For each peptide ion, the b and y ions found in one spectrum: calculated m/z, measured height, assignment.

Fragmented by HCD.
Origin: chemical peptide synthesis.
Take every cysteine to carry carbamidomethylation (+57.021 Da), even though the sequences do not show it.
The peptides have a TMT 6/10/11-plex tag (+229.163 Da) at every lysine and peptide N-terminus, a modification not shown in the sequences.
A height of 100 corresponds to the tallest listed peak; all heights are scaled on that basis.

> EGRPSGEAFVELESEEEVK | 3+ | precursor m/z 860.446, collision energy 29
	286.671  5% b3(2+)
	359.213  9% b1
	376.276  72% y1
	471.746  14% b7(2+)
	475.344  42% y2
	507.264  7% b8(2+)
	572.335  3% b3
	580.799  31% b9(2+)
	604.387  29% y3
	630.333  33% b10(2+)
	694.854  100% b11(2+)
	733.429  32% y4
	751.396  39% b12(2+)
	815.917  53% b13(2+)
	859.433  16% b14(2+)
	862.472  19% y5
	923.955  17% b15(2+)
	942.484  5% b7
	949.504  57% y6
	988.476  17% b16(2+)
	1013.521  5% b8
	1052.997  21% b17(2+)
	1078.547  37% y7
	1102.531  8% b18(2+)
	1160.590  11% b9
	1191.631  16% y8
	1259.658  9% b10
	1320.673  14% y9
	1388.701  17% b11
	1419.742  4% y10
	1566.810  5% y11
	1630.827  6% b13
	1637.847  3% y12

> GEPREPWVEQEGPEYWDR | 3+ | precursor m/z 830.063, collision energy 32
	175.119  100% y1
	399.719  25% b5(2+)
	416.234  100% b2
	639.289  25% y4
	655.341  50% b9(2+)
	719.370  25% b10(2+)
	783.891  75% b11(2+)
	798.431  25% b5
	812.402  50% b12(2+)
	922.405  50% y7
	925.450  50% b14(2+)
	1036.977  75% y16(2+)
	1157.534  50% b17(2+)

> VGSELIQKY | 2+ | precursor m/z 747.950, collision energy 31
	329.239  49% b1
	386.260  13% b2
	473.292  12% b3
	539.339  32% y2
	602.335  38% b4
	657.413  87% b8(2+)
	667.398  47% y3
	715.419  89% b5
	780.482  37% y4
	828.503  55% b6
	893.566  38% y5
	956.561  35% b7
	1022.608  17% y6
	1109.640  17% y7
	1166.662  100% y8